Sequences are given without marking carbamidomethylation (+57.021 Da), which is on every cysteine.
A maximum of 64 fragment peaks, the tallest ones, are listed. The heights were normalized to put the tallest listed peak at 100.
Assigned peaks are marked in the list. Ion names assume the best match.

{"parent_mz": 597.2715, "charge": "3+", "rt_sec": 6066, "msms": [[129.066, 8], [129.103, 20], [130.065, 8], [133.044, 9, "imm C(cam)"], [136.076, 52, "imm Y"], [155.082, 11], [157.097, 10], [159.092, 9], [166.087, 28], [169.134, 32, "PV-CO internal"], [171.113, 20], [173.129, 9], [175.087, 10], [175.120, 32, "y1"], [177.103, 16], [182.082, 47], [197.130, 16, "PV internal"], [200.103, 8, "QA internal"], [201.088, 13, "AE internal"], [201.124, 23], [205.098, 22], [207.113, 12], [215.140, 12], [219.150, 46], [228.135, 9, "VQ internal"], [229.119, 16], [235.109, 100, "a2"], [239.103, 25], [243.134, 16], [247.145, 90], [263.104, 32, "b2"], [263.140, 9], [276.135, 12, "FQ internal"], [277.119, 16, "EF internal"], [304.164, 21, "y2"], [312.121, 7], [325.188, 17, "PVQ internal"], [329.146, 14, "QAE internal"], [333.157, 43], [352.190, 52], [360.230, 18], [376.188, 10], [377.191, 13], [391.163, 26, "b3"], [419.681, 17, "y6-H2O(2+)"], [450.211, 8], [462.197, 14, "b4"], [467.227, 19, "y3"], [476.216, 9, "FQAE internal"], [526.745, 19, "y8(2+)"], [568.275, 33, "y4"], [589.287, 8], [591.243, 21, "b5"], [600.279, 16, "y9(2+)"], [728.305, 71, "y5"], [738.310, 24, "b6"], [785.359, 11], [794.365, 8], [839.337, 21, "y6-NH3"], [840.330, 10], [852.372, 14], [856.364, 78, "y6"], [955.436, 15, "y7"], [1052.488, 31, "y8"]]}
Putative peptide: DFQAEFPVQCTYER
ID confidence: 0.99
PTMs: only the fixed ones; Mass error: +8.3 ppm; Protein match: ZP domain-containing protein (NEMVEDRAFT_v1g204835, A7S0C8); Residues: 152-165; Organism: Nematostella vectensis; Observed mass: 1788.793 Da

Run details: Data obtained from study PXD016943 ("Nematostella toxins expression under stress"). Organism(s): Nematostella vectensis. Sample conditions: material: whole polyps (3 females pooled); strain: North Carolina population; treatment: control (20 °C, normal conditions). Proteins were proteolysed with trypsin. MS/MS on Q Exactive, fragmentation by HCD.